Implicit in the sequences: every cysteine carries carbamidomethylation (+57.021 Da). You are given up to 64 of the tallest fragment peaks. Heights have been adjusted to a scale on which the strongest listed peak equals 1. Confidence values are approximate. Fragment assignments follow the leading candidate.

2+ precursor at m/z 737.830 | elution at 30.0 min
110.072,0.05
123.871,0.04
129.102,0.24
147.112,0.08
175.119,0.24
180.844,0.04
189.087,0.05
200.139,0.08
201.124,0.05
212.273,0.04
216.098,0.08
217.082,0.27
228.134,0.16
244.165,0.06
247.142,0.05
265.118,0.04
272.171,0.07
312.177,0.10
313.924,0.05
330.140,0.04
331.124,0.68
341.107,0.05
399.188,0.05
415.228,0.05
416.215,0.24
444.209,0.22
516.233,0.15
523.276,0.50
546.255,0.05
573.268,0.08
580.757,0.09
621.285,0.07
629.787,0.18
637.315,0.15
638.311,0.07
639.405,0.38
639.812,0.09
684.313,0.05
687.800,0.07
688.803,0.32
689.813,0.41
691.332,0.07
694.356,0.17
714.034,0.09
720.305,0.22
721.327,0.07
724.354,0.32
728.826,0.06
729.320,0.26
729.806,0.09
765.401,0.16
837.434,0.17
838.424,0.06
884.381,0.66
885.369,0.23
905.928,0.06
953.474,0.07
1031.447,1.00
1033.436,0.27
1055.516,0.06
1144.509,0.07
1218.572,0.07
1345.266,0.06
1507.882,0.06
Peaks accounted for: 110.072 [imm. H] | 175.119 [y1] | 189.087 [a2] | 200.139 [NI-CO internal] | 217.082 [b2] | 228.134 [NI internal] | 312.177 [y2] | 331.124 [b3] | 416.215 [a4] | 444.209 [b4] | 516.233 [y8^2] | 523.276 [y4] | 573.268 [b5-H2O] | 621.285 [y10-NH3^2] | 629.787 [y10^2] | 637.315 [y5] | 724.354 [y6] | 728.826 [parent-H2O^2] | 729.320 [parent-NH3^2] | 884.381 [y7] | 1031.447 [y8]
Top candidate: TN(+0.98)NIFCSNPNHR, secure, 98%
Chemical formula: C60H91N21O21S
Monoisotopic mass: 1473.6419 Da
Matched intensity: 55%
Bond coverage: 9 of 11
Protein match: Protein PML (PML, P29590)
Precursor neutral mass: 1473.645 Da

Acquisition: organism=Homo sapiens. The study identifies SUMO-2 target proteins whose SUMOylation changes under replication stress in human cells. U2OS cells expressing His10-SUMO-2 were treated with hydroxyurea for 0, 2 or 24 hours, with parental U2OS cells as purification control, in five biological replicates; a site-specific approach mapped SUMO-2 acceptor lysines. Experimental condition: strain: U2OS; treatment: hydroxyurea; time: 24 h; extract: His10-SUMO-2 conjugate purification (denaturing). The digestion used trypsin. How were the ions fragmented? By HCD.